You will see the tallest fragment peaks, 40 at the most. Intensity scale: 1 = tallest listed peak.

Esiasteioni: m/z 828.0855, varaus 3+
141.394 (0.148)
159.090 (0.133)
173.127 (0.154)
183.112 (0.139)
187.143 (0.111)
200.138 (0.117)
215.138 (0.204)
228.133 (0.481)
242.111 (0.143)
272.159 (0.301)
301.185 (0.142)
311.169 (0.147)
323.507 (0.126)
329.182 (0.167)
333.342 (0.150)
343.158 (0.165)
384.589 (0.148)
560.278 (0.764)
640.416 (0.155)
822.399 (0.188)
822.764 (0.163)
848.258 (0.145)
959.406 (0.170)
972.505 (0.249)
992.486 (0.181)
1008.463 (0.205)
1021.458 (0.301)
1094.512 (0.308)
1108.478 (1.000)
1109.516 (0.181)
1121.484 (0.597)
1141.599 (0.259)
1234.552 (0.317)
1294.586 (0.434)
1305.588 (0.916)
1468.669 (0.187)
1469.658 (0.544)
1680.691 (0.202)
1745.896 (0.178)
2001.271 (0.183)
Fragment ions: 1121.484 is y(8), 1468.669 is y(11), 992.486 is y(16)++, 228.133 is b(3), 329.182 is b(4), 311.169 is b(4)-H2O, 200.138 is a(3), 301.185 is a(4), 272.159 is int. GLT, 159.090 is Imm-W
Leading candidate: GGLTGLTLTSLYALYNNWEHMK (prob. 0.90)
PTMs: none | Elemental formula: C113H172N28O33S | Mass error: -0.6 ppm | Matched intensity: 23% | Taxon: Homo sapiens

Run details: The biological material was derived from Homo sapiens. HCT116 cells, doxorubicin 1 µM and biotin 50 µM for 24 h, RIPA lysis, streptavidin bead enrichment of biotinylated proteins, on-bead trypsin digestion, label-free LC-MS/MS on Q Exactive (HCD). Conditions of this sample: strain: HCT116; material: cells; treatment: doxorubicin and biotin; dose: doxorubicin 1 µM; biotin 50 µM; time: 24 h; medium: McCoy's 5A with dialyzed FBS; extract: streptavidin enrichment of biotinylated proteins. Peptides were generated by digestion with trypsin. These spectra were measured on Q Exactive. Charge deconvolution was applied to those fragments whose charge was readable.